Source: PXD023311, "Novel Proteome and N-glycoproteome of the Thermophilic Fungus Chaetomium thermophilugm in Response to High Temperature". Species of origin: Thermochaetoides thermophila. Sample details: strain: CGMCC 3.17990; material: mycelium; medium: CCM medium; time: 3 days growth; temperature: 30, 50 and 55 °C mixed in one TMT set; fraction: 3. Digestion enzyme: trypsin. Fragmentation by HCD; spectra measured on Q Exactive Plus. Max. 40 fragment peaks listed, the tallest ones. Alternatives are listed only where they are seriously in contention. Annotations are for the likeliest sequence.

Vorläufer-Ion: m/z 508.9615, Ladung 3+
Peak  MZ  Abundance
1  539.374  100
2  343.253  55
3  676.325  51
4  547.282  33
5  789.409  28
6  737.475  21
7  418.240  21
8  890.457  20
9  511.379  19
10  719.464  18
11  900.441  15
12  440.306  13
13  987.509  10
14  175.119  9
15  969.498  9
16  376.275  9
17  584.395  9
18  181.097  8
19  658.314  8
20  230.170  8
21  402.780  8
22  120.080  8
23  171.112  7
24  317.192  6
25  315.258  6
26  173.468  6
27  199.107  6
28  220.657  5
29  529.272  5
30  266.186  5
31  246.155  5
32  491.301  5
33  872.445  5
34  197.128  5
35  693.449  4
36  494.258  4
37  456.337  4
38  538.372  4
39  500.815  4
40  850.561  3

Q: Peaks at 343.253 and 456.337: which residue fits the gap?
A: It works out to 113.084, which fits leucine or isoleucine (L/I) (residue mass 113.084).

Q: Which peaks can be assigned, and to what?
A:
376.275	y1
491.301	y2
246.155	y2++
343.253	b1
456.337	b2
584.395	b3
315.258	a1
120.080	F immonium
230.170	tag ion

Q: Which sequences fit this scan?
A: [TMT6plex]-ILQFSSEDK[TMT6plex]
Estimated confidence: 0.95
Likely co-fragmented peptide: [TMT6plex]-LPVPTLEETAAR, charge 3, m/z 509.30; its peaks: y1 175.119, y3 317.192, y4 418.240, b2 440.306, b3 539.374, y5 547.282, y6 676.325, b5 737.475, y7 789.409, b6 850.561, y8 890.457, y9 987.509